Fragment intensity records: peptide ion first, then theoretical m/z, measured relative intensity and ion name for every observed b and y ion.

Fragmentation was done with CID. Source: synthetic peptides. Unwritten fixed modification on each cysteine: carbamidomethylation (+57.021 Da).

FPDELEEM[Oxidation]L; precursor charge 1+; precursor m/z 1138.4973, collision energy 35
(360.155 5) [b3] | (408.180 2) [y3]
(489.198 12) [b4] | (537.222 2) [y4]
(602.282 28) [b5] | (650.307 11) [y5]
(731.325 67) [b6] | (779.349 5) [y6]
(860.367 100) [b7] | (894.376 5) [y7]
(991.429 14) [y8] | (1007.403 56) [b8]

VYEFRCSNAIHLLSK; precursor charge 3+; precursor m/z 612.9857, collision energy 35
(174.118 1) [y3 2+] | (234.145 2) [y2]
(263.139 7) [b2] | (299.190 3) [y5 2+]
(347.229 3) [y3] | (348.179 1) [b5 2+]
(355.732 3) [y6 2+] | (391.250 1) [y7 2+]
(392.182 3) [b3] | (428.195 1) [b6 2+]
(448.272 2) [y8 2+] | (460.313 6) [y4]
(491.788 2) [y9 2+] | (528.732 2) [b8 2+]
(539.250 2) [b4] | (564.251 7) [b9 2+]
(571.803 2) [y10 2+] | (597.372 19) [y5]
(620.793 1) [b10 2+] | (649.854 4) [y11 2+]
(689.322 9) [b11 2+] | (695.351 1) [b5]
(710.456 11) [y6] | (723.388 29) [y12 2+]
(745.864 8) [b12 2+] | (781.493 5) [y7]
(787.909 100) [y13 2+] | (802.406 8) [b13 2+]
(845.922 6) [b14 2+] | (855.382 3) [b6]
(869.441 35) [y14 2+] | (895.536 2) [y8]
(942.414 1) [b7] | (982.568 1) [y9]
(1056.457 1) [b8] | (1127.494 3) [b9]
(1142.599 1) [y10] | (1240.578 2) [b10]
(1377.637 1) [b11] | (1574.811 1) [y13]

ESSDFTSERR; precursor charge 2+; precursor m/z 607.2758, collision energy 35
(175.119 3) [y1] | (217.082 1) [b2]
(304.114 1) [b3] | (324.675 2) [y5 2+]
(331.220 20) [y2] | (398.209 100) [y6 2+]
(419.141 1) [b4] | (455.723 4) [y7 2+]
(460.263 1) [y3] | (499.239 8) [y8 2+]
(520.220 2) [b9 2+] | (542.755 67) [y9 2+]
(547.295 7) [y4] | (566.209 5) [b5]
(648.342 2) [y5] | (667.257 1) [b6]
(754.289 1) [b7] | (795.411 3) [y6]
(883.332 2) [b8] | (910.438 1) [y7]
(997.470 1) [y8] | (1039.433 7) [b9]

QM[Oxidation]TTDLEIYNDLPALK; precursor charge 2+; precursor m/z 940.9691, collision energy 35
(260.197 1) [y2] | (276.101 1) [b2]
(331.234 3) [y3] | (377.149 1) [b3]
(428.287 70) [y4] | (467.256 1) [y8 2+]
(478.197 2) [b4] | (523.798 3) [y9 2+]
(541.371 27) [y5] | (588.319 1) [y10 2+]
(593.224 3) [b5] | (656.398 14) [y6]
(702.374 1) [y12 2+] | (706.308 5) [b6]
(770.441 43) [y7] | (803.422 3) [y14 2+]
(835.350 10) [b7] | (876.940 3) [y15 2+]
(933.504 100) [y8] | (948.434 4) [b8]
(1046.588 69) [y9] | (1111.498 6) [b9]
(1175.631 62) [y10] | (1225.541 3) [b10]
(1288.715 29) [y11] | (1340.568 9) [b11]
(1403.742 15) [y12] | (1453.651 23) [b12]
(1504.789 6) [y13] | (1550.704 1) [b13]
(1605.837 13) [y14] | (1621.741 1) [b14]
(1734.825 3) [b15]

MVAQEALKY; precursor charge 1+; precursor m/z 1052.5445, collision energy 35
(302.153 2) [b3] | (310.176 4) [y2]
(423.260 6) [y3] | (430.212 6) [b4]
(494.297 17) [y4] | (559.254 15) [b5]
(623.340 15) [y5] | (630.292 59) [b6]
(743.376 100) [b7] | (751.398 9) [y6]
(822.436 32) [y7] | (871.471 24) [b8]
(921.504 2) [y8]

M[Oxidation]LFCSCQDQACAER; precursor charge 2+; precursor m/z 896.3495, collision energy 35
(261.127 8) [b2] | (304.162 10) [y2]
(375.199 30) [y3] | (408.195 40) [b3]
(425.180 4) [y7 2+] | (489.209 1) [y8 2+]
(535.229 81) [y4] | (568.226 15) [b4]
(569.224 4) [y9 2+] | (606.266 66) [y5]
(612.740 2) [y10 2+] | (655.258 6) [b5]
(692.756 14) [y11 2+] | (734.325 52) [y6]
(766.290 100) [y12 2+] | (815.288 9) [b6]
(822.832 4) [y13 2+] | (849.352 61) [y7]
(943.347 14) [b7] | (977.411 41) [y8]
(1058.374 28) [b8] | (1137.441 48) [y9]
(1186.433 22) [b9] | (1224.473 97) [y10]
(1257.470 29) [b10] | (1384.504 91) [y11]
(1417.500 16) [b11] | (1488.537 9) [b12]
(1531.572 32) [y12] | (1617.580 17) [b13]
(1644.656 1) [y13]

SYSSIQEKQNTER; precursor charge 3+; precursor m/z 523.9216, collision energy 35
(175.119 2) [y1] | (203.108 1) [y3 2+]
(251.103 15) [b2] | (260.130 1) [y4 2+]
(304.162 1) [y2] | (324.159 1) [y5 2+]
(338.135 3) [b3] | (388.206 2) [y6 2+]
(405.209 1) [y3] | (425.167 1) [b4]
(452.728 4) [y7 2+] | (462.227 1) [b8 2+]
(516.757 3) [y8 2+] | (519.252 2) [y4]
(538.251 1) [b5] | (573.299 4) [y9 2+]
(583.278 2) [b10 2+] | (616.815 15) [y10 2+]
(633.802 2) [b11 2+] | (647.311 1) [y5]
(660.331 100) [y11 2+] | (666.309 1) [b6]
(698.323 4) [b12 2+] | (741.863 2) [y12 2+]
(775.406 1) [y6] | (795.352 1) [b7]
(904.448 1) [y7] | (923.447 2) [b8]
(1145.591 1) [y9]

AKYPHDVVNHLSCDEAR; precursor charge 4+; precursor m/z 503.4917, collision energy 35
(175.119 2) [y1] | (182.105 1) [b3 2+]
(188.103 1) [y3 2+] | (200.139 10) [b2]
(238.119 1) [b6 3+] | (246.156 24) [y2]
(271.141 1) [b7 3+] | (299.161 20) [b5 2+]
(304.164 1) [b8 3+] | (325.632 3) [y5 2+]
(342.179 1) [b9 3+] | (356.674 22) [b6 2+]
(363.203 6) [b3] | (367.830 1) [y9 3+]
(369.148 3) [y6 2+] | (375.199 9) [y3]
(387.865 40) [b10 3+] | (406.208 11) [b7 2+]
(425.560 61) [b11 3+] | (425.690 61) [y7 2+]
(454.570 30) [b12 3+] | (455.743 4) [b8 2+]
(460.255 2) [b4] | (472.217 2) [y12 3+]
(490.226 13) [y4] | (494.219 6) [y8 2+]
(512.764 17) [b9 2+] | (517.904 100) [y13 3+]
(546.256 26) [b14 3+] | (550.255 32) [y14 3+]
(551.241 9) [y9 2+] | (581.294 60) [b10 2+]
(597.314 3) [b5] | (600.775 22) [y10 2+]
(612.949 2) [b16 3+] | (637.836 4) [b11 2+]
(647.307 26) [y16 3+] | (650.256 52) [y5]
(650.309 52) [y11 2+] | (681.352 4) [b12 2+]
(707.823 56) [y12 2+] | (712.341 2) [b6]
(737.288 96) [y6] | (761.367 2) [b13 2+]
(776.352 8) [y13 2+] | (811.410 1) [b7]
(818.880 10) [b14 2+] | (850.372 9) [y7]
(883.402 1) [b15 2+] | (906.410 1) [y15 2+]
(910.478 1) [b8] | (970.458 1) [y16 2+]
(987.431 1) [y8] | (1024.521 2) [b9]
(1101.474 1) [y9] | (1161.580 1) [b10]
(1274.664 1) [b11]

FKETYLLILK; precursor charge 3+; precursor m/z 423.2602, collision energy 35
(138.589 1) [b2 2+] | (147.113 3) [y1]
(187.144 1) [y3 2+] | (203.110 1) [b3 2+]
(243.686 16) [y4 2+] | (253.634 1) [b4 2+]
(260.197 11) [y2] | (276.171 5) [b2]
(300.228 22) [y5 2+] | (335.166 21) [b5 2+]
(373.281 53) [y3] | (381.760 4) [y6 2+]
(391.708 70) [b6 2+] | (405.213 4) [b3]
(432.284 1) [y7 2+] | (448.250 29) [b7 2+]
(486.365 100) [y4] | (496.805 1) [y8 2+]
(504.792 7) [b8 2+] | (506.261 6) [b4]
(560.852 5) [y9 2+] | (561.334 5) [b9 2+]
(599.449 43) [y5] | (669.324 30) [b5]
(762.512 1) [y6] | (782.408 17) [b6]
(863.560 1) [y7] | (895.492 3) [b7]
(992.603 1) [y8] | (1008.576 1) [b8]

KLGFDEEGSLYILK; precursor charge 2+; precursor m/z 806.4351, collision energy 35
(242.186 6) [b2] | (260.197 31) [y2]
(299.208 1) [b3] | (373.281 24) [y3]
(397.245 1) [y7 2+] | (410.198 1) [b7 2+]
(438.709 1) [b8 2+] | (446.276 9) [b4]
(461.766 1) [y8 2+] | (482.225 4) [b9 2+]
(526.287 4) [y9 2+] | (536.344 27) [y4]
(561.303 54) [b5] | (583.801 1) [y10 2+]
(620.298 15) [b11 2+] | (649.428 9) [y5]
(657.335 21) [y11 2+] | (676.840 17) [b12 2+]
(690.346 20) [b6] | (733.382 8) [b13 2+]
(736.460 16) [y6] | (742.388 34) [y13 2+]
(793.482 57) [y7] | (819.388 19) [b7]
(876.410 5) [b8] | (922.524 48) [y8]
(963.442 12) [b9] | (1051.567 81) [y9]
(1076.526 52) [b10] | (1166.594 53) [y10]
(1239.589 75) [b11] | (1313.662 20) [y11]
(1352.673 100) [b12] | (1370.684 99) [y12]
(1465.757 53) [b13] | (1483.768 56) [y13]